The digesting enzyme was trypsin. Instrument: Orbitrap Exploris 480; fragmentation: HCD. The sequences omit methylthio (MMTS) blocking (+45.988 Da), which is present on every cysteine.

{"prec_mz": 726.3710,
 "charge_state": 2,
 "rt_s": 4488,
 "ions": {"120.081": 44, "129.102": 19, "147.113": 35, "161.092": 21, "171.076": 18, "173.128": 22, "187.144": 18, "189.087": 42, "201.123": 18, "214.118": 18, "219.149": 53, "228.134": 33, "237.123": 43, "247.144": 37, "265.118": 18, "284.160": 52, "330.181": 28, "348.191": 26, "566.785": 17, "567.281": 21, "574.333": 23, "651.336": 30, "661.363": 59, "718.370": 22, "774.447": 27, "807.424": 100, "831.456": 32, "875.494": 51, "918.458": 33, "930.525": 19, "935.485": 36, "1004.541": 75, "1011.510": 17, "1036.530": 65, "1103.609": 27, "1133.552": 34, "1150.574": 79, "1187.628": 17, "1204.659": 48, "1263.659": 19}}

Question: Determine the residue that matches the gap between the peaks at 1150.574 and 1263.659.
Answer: Observed 113.085, residue mass 113.084, matched to leucine or isoleucine (L/I).

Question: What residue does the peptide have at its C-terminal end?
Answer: Lysine, i.e. K.

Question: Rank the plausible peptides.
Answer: STLNTQGVDEFLK
How sure: very high

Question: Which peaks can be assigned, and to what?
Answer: y1 = 147.11, y5 = 651.34, y7 = 807.42, y8 = 935.49, y9 = 1036.53, y10 = 1150.57, y11 = 1263.66, b2 = 189.09, y1-H2O = 129.10, y8-NH3 = 918.46, y10-NH3 = 1133.55, y10-H2O++ = 566.79, y10-NH3++ = 567.28, b2-H2O = 171.08, b3-H2O = 284.16, a2 = 161.09, int. LN = 228.13, imm F = 120.08